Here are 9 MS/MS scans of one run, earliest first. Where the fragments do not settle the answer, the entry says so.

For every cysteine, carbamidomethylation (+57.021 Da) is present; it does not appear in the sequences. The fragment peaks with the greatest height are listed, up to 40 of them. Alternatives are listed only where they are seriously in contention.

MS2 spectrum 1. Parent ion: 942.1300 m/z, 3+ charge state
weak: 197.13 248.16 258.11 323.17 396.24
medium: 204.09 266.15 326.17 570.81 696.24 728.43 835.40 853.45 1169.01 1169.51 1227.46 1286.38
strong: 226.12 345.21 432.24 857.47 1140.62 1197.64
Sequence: PVETTLENNEGGQEQGPSVEGLNVPTK selected as M+1
Certainty: 0.85
Competing matches: none
Marked peaks:
197.13  b2
248.16  y2
258.11  int QE
326.17  b3
345.21  y3
570.81  y11++
728.43  y7
857.47  y8
1140.62  y11
1197.64  y12

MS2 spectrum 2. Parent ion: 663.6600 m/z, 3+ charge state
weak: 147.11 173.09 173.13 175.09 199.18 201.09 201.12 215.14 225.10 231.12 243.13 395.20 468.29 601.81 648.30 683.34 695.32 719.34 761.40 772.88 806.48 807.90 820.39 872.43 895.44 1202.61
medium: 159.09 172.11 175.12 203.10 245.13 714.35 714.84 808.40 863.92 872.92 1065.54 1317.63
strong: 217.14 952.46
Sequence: MIEAVQN(deam)HIGSLNWGYR
Certainty: 0.90
Competing matches: MIEAVQ(deam)NHIGSLNWGYR [0.05]
The doubt is over which residue is modified.
Precursor mass error: +0.4 ppm
Marked peaks, assuming the first:
159.09  imm W
173.09  int EA-CO
173.13  int SL-CO
175.12  y1
201.09  int EA
201.12  int SL
215.14  int IE-CO
217.14  a2
243.13  int IE
245.13  b2
395.20  y3
601.81  y10++
695.32  y5
714.35  y12-H2O++
714.84  y12-NH3++
772.88  y13++
808.40  y6
863.92  y15-H2O++
872.92  y15++
895.44  y7
952.46  y8
1065.54  y9
1202.61  y10
1317.63  y11

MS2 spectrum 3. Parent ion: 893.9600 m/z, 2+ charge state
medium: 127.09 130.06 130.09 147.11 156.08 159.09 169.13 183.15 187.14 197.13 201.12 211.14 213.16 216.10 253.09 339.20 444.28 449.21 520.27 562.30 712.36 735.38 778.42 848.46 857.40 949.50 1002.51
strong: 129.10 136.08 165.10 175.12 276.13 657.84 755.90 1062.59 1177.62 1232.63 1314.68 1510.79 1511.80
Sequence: FQPVHDLTIGVEFGAR selected as M+1
Certainty: 0.85
Competing matches: FQ(deam)PVHDLTIGVEFGAR [0.05]
The extra dalton could be deamidation or an isotope peak.
Marked peaks, assuming the first:
169.13  int PV-CO
175.12  y1
197.13  int PV
253.09  int HD
276.13  b2
562.30  int PVHDL
657.84  y12++
735.38  y7
755.90  y14++
848.46  y8
949.50  y9
1062.59  y10
1177.62  y11
1314.68  y12
1510.79  y14
1511.80  y14 M+1

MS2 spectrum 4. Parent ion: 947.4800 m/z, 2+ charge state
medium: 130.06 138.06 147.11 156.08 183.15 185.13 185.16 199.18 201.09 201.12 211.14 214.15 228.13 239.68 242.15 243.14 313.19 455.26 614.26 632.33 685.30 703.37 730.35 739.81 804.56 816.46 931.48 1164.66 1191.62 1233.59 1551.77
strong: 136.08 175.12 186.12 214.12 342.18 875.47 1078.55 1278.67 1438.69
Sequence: NVQICSIFDIATELNR selected as M+1
Certainty: 0.90
Competing matches: none
Marked peaks:
175.12  y1
185.13  int IA
186.12  a2
201.12  int SI
214.12  b2
214.15  int QI-CO
228.13  int VQ
242.15  int QI
342.18  b3
455.26  b4
632.33  y5
685.30  b6-NH3
703.37  y6
816.46  y7
931.48  y8
1078.55  y9
1191.62  y10
1278.67  y11
1438.69  y12
1551.77  y13

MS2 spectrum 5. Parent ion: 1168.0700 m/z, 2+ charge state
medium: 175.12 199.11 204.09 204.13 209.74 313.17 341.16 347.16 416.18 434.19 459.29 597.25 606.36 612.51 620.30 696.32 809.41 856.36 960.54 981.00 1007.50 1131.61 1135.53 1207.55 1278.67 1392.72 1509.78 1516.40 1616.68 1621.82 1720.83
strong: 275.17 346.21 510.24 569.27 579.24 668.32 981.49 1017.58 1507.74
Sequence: EPFPGWIDNFNGPSGLFIAAGK selected as M+1
Certainty: 0.55
Competing matches: EPFPGWIDN(deam)FNGPSGLFIAAGK [0.30]
The extra dalton could be deamidation or an isotope peak.
Marked peaks, assuming the first:
199.11  a2
204.13  y2
275.17  y3
341.16  int PGW
346.21  y4
459.29  y5
510.24  b5-H2O
569.27  int PGWID
606.36  y6
696.32  b6-H2O
809.41  b7-H2O
960.54  y10
981.00  y19++
981.49  y19++ M+1
1017.58  y11
1131.61  y12
1278.67  y13
1392.72  y14
1507.74  y15

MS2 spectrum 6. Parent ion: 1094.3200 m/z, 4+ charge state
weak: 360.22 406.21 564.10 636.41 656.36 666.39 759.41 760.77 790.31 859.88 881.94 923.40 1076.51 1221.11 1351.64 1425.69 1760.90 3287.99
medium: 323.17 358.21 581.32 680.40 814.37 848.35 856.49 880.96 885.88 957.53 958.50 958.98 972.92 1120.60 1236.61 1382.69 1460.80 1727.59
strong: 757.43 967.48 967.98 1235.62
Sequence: SPLKPLPLEEQVEWNPQLLEVPPQTQFDYTVTNLAGGPK selected as M+1
Certainty: 0.45
Competing matches: SPLKPLPLEEQVEWNPQLLEVPPQ(deam)TQFDYTVTNLAGGPK [0.15]; SPLKPLPLEEQVEWNPQ(deam)LLEVPPQTQFDYTVTNLAGGPK [0.15]; SPLKPLPLEEQVEWNPQLLEVPPQTQ(deam)FDYTVTNLAGGPK [0.10]
Marked peaks, assuming the first:
323.17  int PPQ
358.21  y4
636.41  b6
656.36  y7
666.39  b12++
757.43  y8
856.49  y9
880.96  b15++
957.53  y10
958.98  y18-NH3++
967.48  y18++
967.98  y18++ M+1
1120.60  y11
1235.62  y12
1382.69  y13
1460.80  b13
1760.90  b15

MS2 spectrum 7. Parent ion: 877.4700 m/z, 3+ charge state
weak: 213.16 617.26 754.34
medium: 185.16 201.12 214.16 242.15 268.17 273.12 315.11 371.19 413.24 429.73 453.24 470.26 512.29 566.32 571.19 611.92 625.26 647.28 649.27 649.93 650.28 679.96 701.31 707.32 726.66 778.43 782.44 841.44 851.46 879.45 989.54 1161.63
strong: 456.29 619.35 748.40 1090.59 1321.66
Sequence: QLEVLAQQIATLCATLQEYPAIR selected as M+1
Certainty: 0.85
Competing matches: none
Marked peaks:
185.16  int VL-CO
213.16  int VL
214.16  a2
242.15  b2
371.19  b3
429.73  y7-H2O++
453.24  b4-NH3
456.29  y4
470.26  b4
566.32  b5-NH3
619.35  y5
748.40  y6
782.44  b7
851.46  y15-H2O++
989.54  y8
1090.59  y9
1161.63  y10
1321.66  y11

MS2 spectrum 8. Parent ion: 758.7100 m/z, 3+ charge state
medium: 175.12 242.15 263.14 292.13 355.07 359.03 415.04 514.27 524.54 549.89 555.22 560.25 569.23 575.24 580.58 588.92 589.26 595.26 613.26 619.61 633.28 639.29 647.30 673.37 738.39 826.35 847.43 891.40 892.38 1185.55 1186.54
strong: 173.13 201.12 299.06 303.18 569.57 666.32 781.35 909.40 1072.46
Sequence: SLLSMLSDLQIYQDSFEQR selected as M+1
Certainty: 0.90
Competing matches: none
Marked peaks:
173.13  a2
175.12  y1
201.12  b2
242.15  int LQ
292.13  int YQ
303.18  y2
514.27  b5-H2O
666.32  y5
781.35  y6
847.43  b8
891.40  y7-H2O
892.38  y7-NH3
909.40  y7
1072.46  y8
1185.55  y9

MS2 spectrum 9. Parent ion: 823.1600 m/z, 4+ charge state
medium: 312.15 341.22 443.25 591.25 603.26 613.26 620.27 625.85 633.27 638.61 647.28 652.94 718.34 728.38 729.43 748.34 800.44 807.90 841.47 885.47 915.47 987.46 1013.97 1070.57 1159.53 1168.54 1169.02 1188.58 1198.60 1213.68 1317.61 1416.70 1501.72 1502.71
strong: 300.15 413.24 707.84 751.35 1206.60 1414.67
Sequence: ADIIVSELLGSFADNELSPECLDGAQHFLK selected as M+1
Certainty: 0.75
Competing matches: ADIIVSELLGSFADN(deam)ELSPECLDGAQHFLK [0.15]
The extra dalton could be deamidation or an isotope peak.
Marked peaks, assuming the first:
300.15  b3
413.24  b4
443.25  int SELL
707.84  y12++
728.38  b7
751.35  y13++
800.44  y7
807.90  y14++
841.47  b8
915.47  y8
1013.97  y18-NH3++
1159.53  y21-NH3++
1188.58  y10
1317.61  y11
1414.67  y12
1501.72  y13

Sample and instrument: Sampled organism(s): Homo sapiens. Sample details: material: cultured cells; medium: RPMI 1640 with 10% fetal calf serum. enzyme=trypsin. The experiment used HCD for fragmentation.